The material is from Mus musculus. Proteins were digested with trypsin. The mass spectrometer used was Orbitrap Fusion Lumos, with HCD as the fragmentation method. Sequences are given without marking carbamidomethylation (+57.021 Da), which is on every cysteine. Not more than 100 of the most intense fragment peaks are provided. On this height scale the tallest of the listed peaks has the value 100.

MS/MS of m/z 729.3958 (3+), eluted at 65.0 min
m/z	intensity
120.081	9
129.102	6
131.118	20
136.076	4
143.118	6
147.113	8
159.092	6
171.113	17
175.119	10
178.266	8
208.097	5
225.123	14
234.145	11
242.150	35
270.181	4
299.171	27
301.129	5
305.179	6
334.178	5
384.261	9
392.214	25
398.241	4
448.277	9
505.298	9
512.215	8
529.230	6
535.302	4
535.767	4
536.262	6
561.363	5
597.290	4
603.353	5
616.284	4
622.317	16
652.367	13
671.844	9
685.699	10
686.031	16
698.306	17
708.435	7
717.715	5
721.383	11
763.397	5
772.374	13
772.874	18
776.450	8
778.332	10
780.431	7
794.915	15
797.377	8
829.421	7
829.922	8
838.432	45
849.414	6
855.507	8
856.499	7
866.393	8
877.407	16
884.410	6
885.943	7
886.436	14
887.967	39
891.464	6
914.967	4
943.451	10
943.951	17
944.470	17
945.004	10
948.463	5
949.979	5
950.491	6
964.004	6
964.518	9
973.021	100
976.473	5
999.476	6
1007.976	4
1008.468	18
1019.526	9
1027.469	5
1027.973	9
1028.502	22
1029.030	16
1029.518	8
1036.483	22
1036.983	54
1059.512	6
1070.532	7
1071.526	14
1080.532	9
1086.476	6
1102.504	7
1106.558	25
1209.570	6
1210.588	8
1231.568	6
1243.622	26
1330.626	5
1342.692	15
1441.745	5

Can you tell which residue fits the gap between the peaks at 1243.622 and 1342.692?
For a gap of 99.070, the match is valine (V), with residue mass 99.068.

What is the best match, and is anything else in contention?
LQGLVSFVVHSQDQIMTKR (0.99)

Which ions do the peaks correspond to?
{"175.119": "y1", "535.302": "y4", "776.450": "y6", "891.464": "y7", "1019.526": "y8", "1106.558": "y9", "1243.622": "y10", "622.317": "y10++", "1342.692": "y11", "671.844": "y11++", "1441.745": "y12", "721.383": "y12++", "794.915": "y13++", "838.432": "y14++", "887.967": "y15++", "973.021": "y17++", "242.150": "b2", "299.171": "b3", "829.421": "y14-H2O++", "829.922": "y14-NH3++", "964.004": "y17-H2O++", "225.123": "b2-NH3", "270.181": "internal GLV", "334.178": "internal VSF", "398.241": "internal QGLV", "120.081": "F immonium"}
Further peaks fit a co-eluting peptide: HYGPGWVSMANAGKDTNGSQFFITTVK/4 at m/z 729.11, with y1 147.113, b2 301.129, y4 448.277, y5 561.363, b6 698.306, b7 797.377, b8 884.410, b10 1086.476